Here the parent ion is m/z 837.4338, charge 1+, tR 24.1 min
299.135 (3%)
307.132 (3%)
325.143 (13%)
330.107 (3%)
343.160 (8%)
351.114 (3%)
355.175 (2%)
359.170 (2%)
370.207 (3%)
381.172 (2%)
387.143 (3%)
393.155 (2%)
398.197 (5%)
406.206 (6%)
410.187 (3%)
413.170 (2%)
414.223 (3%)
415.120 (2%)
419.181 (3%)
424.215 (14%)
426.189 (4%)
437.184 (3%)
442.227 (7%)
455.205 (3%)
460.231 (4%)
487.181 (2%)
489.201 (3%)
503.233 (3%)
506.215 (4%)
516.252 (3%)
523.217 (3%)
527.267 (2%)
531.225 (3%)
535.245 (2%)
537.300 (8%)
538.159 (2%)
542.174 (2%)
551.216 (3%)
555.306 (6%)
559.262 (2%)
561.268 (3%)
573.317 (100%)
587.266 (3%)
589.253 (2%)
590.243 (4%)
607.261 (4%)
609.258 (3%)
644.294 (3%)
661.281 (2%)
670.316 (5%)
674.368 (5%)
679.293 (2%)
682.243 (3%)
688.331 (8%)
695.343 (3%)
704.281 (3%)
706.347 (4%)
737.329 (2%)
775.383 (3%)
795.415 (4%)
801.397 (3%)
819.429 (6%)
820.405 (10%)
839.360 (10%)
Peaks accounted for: y6 (573.317) | y7 (674.368) | b4 (419.181) | b5 (506.215) | b6 (607.261) | b7 (706.347) | y6-18 (555.306) | b6-18 (589.253) | b7-18 (688.331) | p-18 (819.429) | p-17 (820.405) | TPGS internal (343.160) | PGSTV internal (442.227)
Likeliest peptide: YTPGSTVL
Probability correct: 99%
Bonds covered: 6 of 7
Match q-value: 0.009
Order not shown by the fragments: P3-G4

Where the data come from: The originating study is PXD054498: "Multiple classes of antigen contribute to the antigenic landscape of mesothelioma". Organism: Homo sapiens. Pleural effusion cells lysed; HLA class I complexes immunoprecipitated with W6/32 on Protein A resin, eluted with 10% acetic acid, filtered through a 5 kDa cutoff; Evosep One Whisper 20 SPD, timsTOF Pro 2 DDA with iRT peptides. The sample: material: pleural effusion cells; clinical group: epithelioid malignant pleural mesothelioma; extract: HLA class I peptides (W6/32 immunoprecipitation). Sample preparation did not include digestion with a protease. Spectra from Bruker Daltonics timsTOF series.